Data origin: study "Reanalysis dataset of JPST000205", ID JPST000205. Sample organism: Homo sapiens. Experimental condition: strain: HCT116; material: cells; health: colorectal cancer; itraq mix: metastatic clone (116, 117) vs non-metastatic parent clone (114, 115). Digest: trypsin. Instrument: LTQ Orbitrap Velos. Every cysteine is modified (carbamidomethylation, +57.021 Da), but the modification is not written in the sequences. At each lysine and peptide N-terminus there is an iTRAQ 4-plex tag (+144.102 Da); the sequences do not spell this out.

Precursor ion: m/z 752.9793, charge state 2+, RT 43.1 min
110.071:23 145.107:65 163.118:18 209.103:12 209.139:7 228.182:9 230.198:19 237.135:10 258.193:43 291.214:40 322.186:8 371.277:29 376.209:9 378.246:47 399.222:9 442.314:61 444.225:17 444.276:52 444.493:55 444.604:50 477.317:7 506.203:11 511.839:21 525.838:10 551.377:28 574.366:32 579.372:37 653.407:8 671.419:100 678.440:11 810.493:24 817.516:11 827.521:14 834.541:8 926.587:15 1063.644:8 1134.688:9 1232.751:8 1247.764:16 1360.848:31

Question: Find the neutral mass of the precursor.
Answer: Using (m/z − 1.00728) × 2, the mass is 1503.944 Da.

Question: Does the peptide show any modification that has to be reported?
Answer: None to report.

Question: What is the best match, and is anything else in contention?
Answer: LLAHVRPPVSK
How sure: 99%

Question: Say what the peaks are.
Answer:
- 110.07: imm(H)
- 145.11: cleaved tag
- 209.10: internal AH
- 209.14: internal HV-CO
- 230.20: a1
- 237.14: internal HV
- 258.19: b1
- 291.21: y1
- 322.19: internal LAH
- 371.28: b2
- 378.25: y2
- 442.31: b3
- 477.32: y3
- 551.38: a4
- 574.37: y4
- 579.37: b4
- 653.41: y5-H2O
- 671.42: y5
- 678.44: b5
- 810.49: y6-NH3
- 817.52: b6-NH3
- 827.52: y6
- 834.54: b6
- 926.59: y7
- 1063.64: y8
- 1134.69: y9
- 1247.76: y10

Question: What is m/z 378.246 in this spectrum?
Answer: What appears at m/z 378.246 is y2, namely the last 2 residues (SK), charge 1+.

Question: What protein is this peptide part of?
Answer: ATP-dependent 6-phosphofructokinase, muscle type (PFKM, P08237), residues 387 to 397.